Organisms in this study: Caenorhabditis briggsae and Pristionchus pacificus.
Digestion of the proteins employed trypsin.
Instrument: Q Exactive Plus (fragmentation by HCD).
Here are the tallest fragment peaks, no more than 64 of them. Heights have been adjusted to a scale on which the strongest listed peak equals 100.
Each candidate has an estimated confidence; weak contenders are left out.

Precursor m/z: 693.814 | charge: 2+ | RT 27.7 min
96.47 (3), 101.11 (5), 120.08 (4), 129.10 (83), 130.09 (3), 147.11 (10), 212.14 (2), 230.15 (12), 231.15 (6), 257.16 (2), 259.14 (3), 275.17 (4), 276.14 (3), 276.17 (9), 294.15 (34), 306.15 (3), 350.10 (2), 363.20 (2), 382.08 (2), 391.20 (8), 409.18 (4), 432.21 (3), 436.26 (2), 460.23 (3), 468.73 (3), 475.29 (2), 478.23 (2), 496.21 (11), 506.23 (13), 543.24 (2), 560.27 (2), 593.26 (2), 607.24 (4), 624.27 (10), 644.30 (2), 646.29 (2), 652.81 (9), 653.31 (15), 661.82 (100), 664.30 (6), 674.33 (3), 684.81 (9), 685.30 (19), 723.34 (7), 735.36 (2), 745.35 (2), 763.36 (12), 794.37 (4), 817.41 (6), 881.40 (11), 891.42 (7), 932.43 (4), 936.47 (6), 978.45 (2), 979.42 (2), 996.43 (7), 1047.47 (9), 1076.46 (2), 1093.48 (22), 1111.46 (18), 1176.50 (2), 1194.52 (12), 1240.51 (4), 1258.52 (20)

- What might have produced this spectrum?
  KFDDSAVQSDM[+15.9949]K
How sure: secure
Competing matches: none in contention

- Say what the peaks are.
  661.82 is p-CH4SO(2+); 129.10 is y1-H2O; 294.15 is y2; 1093.48 is b10; 1258.52 is y11; 685.30 is p-NH3(2+); 1111.46 is y10; 506.23 is b4; 230.15 is y2-CH4SO; 1194.52 is y11-CH4SO; 763.36 is b7; 881.40 is y8; 496.21 is y4; 147.11 is y1; 624.27 is y5; 684.81 is p-H2O(2+); 276.17 is b2; 1047.47 is y10-CH4SO; 391.20 is b3; 996.43 is y9; 723.34 is y6; 891.42 is b8; 817.41 is y8-CH4SO; 664.30 is b6; 101.11 is a1; 794.37 is y7; 409.18 is y3; 607.24 is y5-NH3; 1240.51 is b11; 120.08 is immonium F; 276.14 is y2-H2O; 432.21 is y4-CH4SO; 130.09 is y1-NH3; 259.14 is b2-NH3; 560.27 is y5-CH4SO; 1076.46 is b10-NH3; 593.26 is b5; 363.20 is a3; 745.35 is b7-H2O; 978.45 is b9; 646.29 is b6-H2O; 350.10 is int SDM[+15.9949]